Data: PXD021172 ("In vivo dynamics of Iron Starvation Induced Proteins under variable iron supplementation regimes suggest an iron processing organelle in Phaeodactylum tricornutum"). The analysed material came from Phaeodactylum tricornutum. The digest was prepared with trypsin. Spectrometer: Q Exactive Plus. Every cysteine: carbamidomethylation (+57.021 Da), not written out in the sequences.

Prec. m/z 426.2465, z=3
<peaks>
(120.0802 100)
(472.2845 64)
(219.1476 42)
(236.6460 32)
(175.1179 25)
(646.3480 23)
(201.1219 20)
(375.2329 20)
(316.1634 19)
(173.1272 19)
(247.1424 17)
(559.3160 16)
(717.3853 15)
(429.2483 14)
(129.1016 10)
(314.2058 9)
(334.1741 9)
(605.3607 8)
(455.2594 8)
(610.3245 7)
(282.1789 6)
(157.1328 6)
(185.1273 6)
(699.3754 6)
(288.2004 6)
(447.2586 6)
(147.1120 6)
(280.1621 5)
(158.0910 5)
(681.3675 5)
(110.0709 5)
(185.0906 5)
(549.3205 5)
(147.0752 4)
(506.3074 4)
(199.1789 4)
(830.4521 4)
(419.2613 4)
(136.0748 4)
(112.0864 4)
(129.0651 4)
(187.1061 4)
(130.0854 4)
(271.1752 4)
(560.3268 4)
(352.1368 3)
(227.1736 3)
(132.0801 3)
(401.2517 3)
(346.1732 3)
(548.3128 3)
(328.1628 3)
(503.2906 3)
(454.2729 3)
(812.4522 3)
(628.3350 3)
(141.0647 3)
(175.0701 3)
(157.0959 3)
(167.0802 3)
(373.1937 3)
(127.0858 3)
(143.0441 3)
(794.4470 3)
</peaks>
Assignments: 175.1179 y1; 288.2004 y2; 375.2329 y3; 472.2845 y4; 236.6460 y4²⁺; 559.3160 y5; 280.1621 y5²⁺; 646.3480 y6; 717.3853 y7; 247.1424 b2; 334.1741 b3; 447.2586 b4; 158.0910 y1-NH3; 271.1752 y2-NH3; 454.2729 y4-H2O; 455.2594 y4-NH3; 628.3350 y6-H2O; 699.3754 y7-H2O; 812.4522 y8-H2O; 316.1634 b3-H2O; 429.2483 b4-H2O; 219.1476 a2; 419.2613 a4; 147.0752 int SS-CO; 157.0959 int SP-CO; 157.1328 int IA-CO; 167.0802 int SP-H2O; 173.1272 int SL-CO; 175.0701 int SS; 185.0906 int SP; 185.1273 int IA; 187.1061 int VS; 199.1789 int LI-CO; 201.1219 int SL; 227.1736 int LI; 314.2058 int SLI; 112.0864 R-NH3 immonium; 120.0802 F immonium
First choice: FVSLIASSPSIR (confidence 0.99)
Molecular formula: C58H97N15O17 | Monoisotopic mass: 1275.7187 Da | Precursor error: -0.8 ppm | Observed mass: 1275.718 Da